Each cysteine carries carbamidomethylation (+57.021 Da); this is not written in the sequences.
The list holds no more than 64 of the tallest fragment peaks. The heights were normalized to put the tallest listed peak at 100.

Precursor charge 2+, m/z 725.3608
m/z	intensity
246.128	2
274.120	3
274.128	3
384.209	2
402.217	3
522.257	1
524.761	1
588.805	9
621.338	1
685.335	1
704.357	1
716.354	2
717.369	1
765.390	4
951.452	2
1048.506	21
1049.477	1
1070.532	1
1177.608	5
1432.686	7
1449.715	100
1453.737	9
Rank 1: CLKPADVEQFSR
Est. probability: 90%
Chemical formula: C62H100N18O20S | Monoisotopic mass: 1448.7082 Da | Bond coverage: 4 of 11 | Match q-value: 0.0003 | Organism: Caulobacter vibrioides | Observed mass: 1448.707 Da | Order not fixed by the main ion series: C1-L2, A5-D6, V7-R12
Peak labels: 246.128 is a2 | 274.120 is b2 | 384.209 is b3-H2O | 402.217 is b3 | 524.761 is y9^2+ | 588.805 is y10^2+ | 685.335 is b6 | 716.354 is precursor-H2O^2+ | 765.390 is y6 | 951.452 is y8 | 1048.506 is y9 | 1449.715 is precursor

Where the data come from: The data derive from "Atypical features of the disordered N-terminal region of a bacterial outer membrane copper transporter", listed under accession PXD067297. Source organism: Caulobacter vibrioides NA1000. The sample: strain: NA1000; medium: PYE. Proteins were digested with trypsin. Acquisition instrument: timsTOF Pro.